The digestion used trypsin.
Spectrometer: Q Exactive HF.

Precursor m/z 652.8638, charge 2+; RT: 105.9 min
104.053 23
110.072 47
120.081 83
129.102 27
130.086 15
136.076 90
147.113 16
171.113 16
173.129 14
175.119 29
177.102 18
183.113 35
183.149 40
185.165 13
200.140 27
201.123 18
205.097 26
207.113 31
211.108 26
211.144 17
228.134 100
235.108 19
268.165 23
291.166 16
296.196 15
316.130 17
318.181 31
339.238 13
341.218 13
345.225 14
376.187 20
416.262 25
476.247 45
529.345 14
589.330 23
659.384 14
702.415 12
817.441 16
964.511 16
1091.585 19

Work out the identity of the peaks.
ion	m/z
y1	147.113
y3	291.166
y5	476.247
y6	589.330
y7	702.415
y8	817.441
y9	964.511
b2	228.134
b3	341.218
y1-H2O	129.102
y1-NH3	130.086
b2-NH3	211.108
a2	200.140
IFD internal	376.187
imm F	120.081

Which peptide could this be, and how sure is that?
  LNIFDIIGQGSK | 99%

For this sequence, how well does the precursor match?
theoretical_mz=652.8641; error=-0.4 ppm.

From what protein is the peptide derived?
UPF0324 membrane protein SAV0341 (SAV0341, Q99WN6), residues 81 to 92.